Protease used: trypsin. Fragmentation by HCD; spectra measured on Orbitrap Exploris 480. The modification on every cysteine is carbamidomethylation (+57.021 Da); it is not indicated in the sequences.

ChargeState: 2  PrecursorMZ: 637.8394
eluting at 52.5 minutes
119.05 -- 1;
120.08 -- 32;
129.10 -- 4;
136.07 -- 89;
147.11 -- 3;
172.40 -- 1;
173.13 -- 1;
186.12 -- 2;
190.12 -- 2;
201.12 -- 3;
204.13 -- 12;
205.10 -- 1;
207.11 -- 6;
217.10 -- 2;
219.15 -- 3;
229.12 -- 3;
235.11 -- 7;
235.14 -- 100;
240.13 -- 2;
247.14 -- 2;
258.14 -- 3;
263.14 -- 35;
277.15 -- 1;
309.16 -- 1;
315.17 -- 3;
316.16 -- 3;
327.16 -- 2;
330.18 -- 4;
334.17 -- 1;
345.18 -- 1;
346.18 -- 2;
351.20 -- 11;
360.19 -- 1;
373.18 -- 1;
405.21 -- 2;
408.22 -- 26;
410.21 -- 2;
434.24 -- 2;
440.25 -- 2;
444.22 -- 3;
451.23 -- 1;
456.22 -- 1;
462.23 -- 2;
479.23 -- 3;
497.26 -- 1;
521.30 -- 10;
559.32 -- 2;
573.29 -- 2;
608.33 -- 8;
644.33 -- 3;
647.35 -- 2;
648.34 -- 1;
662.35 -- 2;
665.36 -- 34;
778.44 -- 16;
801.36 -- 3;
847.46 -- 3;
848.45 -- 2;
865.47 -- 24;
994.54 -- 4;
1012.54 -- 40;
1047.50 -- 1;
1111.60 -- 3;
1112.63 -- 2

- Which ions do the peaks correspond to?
  147.11	y1+
204.13	y2+
351.20	y3+
408.22	y4+
521.30	y5+
608.33	y6+
665.36	y7+
778.44	y8+
865.47	y9+
1012.54	y10+
1111.60	y11+
263.14	b2+
410.21	b3+
129.10	y1-H2O+
186.12	y2-H2O+
334.17	y3-NH3+
647.35	y7-H2O+
847.46	y9-H2O+
848.45	y9-NH3+
479.23	b4-H2O+
235.14	a2+
173.13	internal SL-CO
201.12	internal SL
205.10	internal GF
207.11	internal FS-CO
217.10	internal FS-H2O
219.15	internal VF-CO
235.11	internal FS
240.13	internal SLG-H2O
247.14	internal VF
258.14	internal SLG
315.17	internal GSLG
345.18	internal SLGS
405.21	internal FSLG
120.08	Imm-F
136.07	Imm-Y

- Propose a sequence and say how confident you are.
  YVFSLGSLGFGK (0.99)

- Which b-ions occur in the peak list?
  b2 and b3.